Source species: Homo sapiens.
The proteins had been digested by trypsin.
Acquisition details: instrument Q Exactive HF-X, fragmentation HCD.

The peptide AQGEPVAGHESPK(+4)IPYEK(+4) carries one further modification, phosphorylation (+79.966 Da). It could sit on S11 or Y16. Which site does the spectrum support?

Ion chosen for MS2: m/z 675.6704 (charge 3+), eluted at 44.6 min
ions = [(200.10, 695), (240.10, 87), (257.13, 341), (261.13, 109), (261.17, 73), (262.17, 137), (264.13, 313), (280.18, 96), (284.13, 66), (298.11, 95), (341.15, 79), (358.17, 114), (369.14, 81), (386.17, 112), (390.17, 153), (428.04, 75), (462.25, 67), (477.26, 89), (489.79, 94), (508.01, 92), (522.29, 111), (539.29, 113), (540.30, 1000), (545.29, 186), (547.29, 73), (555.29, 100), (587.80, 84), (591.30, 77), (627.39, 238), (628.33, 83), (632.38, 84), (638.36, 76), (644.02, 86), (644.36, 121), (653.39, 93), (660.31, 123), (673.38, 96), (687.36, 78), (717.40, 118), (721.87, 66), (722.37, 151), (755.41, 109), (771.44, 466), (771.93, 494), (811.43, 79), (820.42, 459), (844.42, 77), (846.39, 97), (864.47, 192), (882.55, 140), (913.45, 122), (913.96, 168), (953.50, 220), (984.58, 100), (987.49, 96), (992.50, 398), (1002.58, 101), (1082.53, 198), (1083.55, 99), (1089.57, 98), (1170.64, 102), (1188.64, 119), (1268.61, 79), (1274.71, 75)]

The site is S11: AQGEPVAGHES(ph)PK(+4)IPYEK(+4). Looking at y4 at 540.30, y5 at 653.39 and y7 at 882.55, the match is with S11, not with Y16.

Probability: 0.99
Peak labels: 200.10 is b2 | 240.10 is b3-NH3 | 257.13 is b3 | 261.13 is int PY | 262.17 is y2-H2O | 280.18 is y2 | 284.13 is int GEP | 358.17 is a4 | 369.14 is b4-NH3 | 386.17 is b4 | 390.17 is int PYE | 522.29 is y4-H2O | 540.30 is y4 | 653.39 is y5 | 673.38 is y12-H3PO4++ | 722.37 is y12++ | 771.44 is y14-H3PO4++ | 771.93 is y14-H3PO4++ iso1 | 820.42 is y14++ | 864.47 is y16-H3PO4++ | 882.55 is y7 | 913.45 is y16++ | 913.96 is y16++ iso1 | 1274.71 is y11-H3PO4